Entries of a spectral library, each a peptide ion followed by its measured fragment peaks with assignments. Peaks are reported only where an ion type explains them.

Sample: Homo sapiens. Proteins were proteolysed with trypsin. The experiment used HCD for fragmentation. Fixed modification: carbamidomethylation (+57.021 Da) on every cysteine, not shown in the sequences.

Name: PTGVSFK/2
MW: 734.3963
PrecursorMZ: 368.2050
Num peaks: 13
120.081 35 imm(F)
129.102 45 y1-H2O
130.086 41 y1-NH3
147.112 47 y1
157.098 6 internal GV
171.113 42 a2
199.108 12 b2
207.113 11 internal SF-CO
235.108 8 internal SF
294.179 37 y2
381.211 55 y3
537.302 58 y5
638.349 100 y6
ID confidence: near certain

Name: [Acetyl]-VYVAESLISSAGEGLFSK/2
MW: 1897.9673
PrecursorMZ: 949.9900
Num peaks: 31
120.081 9 imm(F)
129.102 7 y1-H2O
130.086 6 y1-NH3
136.076 53 imm(Y)
143.118 5 internal VA-CO
147.113 9 y1
171.113 4 internal VA
201.124 4 internal SL
234.145 24 y2
263.140 5 internal YV
300.156 8 internal VAE
305.149 68 b2
376.222 6 a3
381.211 27 y3
404.218 100 b3
475.256 83 b4
551.316 13 y5
604.300 29 b5
673.318 48 b6-H2O
680.366 6 y6
691.326 7 b6
737.380 30 y7
786.395 35 b7-H2O
804.412 5 b7
808.412 15 y8
895.446 23 y9
917.489 7 b8
982.474 51 y10
1095.570 45 y11
1295.679 8 y13
1495.737 7 y15
ID confidence: near certain

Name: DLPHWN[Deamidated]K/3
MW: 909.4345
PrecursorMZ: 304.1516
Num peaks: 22
110.072 20 imm(H)
129.102 14 y1-H2O
130.086 14 y1-NH3
147.113 15 y1
159.091 5 imm(W)
201.123 100 a2
207.124 9 internal PH-CO
228.115 1 y5 3+
229.118 3 b2
235.119 43 internal PH
262.139 9 y2
293.142 29 y4 2+
296.150 12 internal HW-CO
302.114 1 internal WN[Deamidated]
324.145 20 internal HW
341.669 42 y5 2+
431.192 3 y3-NH3
439.172 10 internal HWN[Deamidated]
448.219 23 y3
536.226 6 internal PHWN[Deamidated]
567.267 4 y4-H2O
585.278 28 y4
ID confidence: near certain